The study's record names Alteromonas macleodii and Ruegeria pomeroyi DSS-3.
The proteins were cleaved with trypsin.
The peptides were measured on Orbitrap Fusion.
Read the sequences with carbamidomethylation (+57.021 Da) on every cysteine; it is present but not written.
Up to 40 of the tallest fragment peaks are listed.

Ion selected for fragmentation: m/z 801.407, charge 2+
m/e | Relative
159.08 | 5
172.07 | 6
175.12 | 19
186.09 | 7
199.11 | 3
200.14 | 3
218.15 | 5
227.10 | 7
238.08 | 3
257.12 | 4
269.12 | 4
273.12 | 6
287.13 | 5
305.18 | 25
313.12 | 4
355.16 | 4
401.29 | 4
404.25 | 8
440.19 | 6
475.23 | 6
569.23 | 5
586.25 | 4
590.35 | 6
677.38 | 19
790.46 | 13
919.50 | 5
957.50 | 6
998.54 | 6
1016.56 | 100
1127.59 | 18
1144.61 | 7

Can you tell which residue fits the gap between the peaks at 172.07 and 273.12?
Spacing 101.05 -> threonine (T), residue mass 101.05.

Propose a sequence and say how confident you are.
1. NGTGQQPELSSVVSAK 99%

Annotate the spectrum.
218.15 y(2)+ +AK, 305.18 y(3)+ +S, 404.25 y(4)+ +V, 590.35 y(6)+ +SV, 677.38 y(7)+ +S, 790.46 y(8)+ +L, 919.50 y(9)+ +E, 1016.56 y(10)+ +P, 1144.61 y(11)+ +Q, 172.07 b(2)+ +NG, 273.12 b(3)+ +T, 586.25 b(6)+ +GQQ, 200.14 y(2)-H2O+, 998.54 y(10)-H2O+, 1127.59 y(11)-NH3+, 313.12 b(4)-NH3+, 440.19 b(5)-H2O+, 569.23 b(6)-NH3+, 159.08 int. GT, 186.09 int. GQ, 199.11 int. PE-CO, 227.10 int. PE, 257.12 int. QQ, 269.12 int. TGQ-H2O, 287.13 int. TGQ

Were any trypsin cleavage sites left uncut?
No.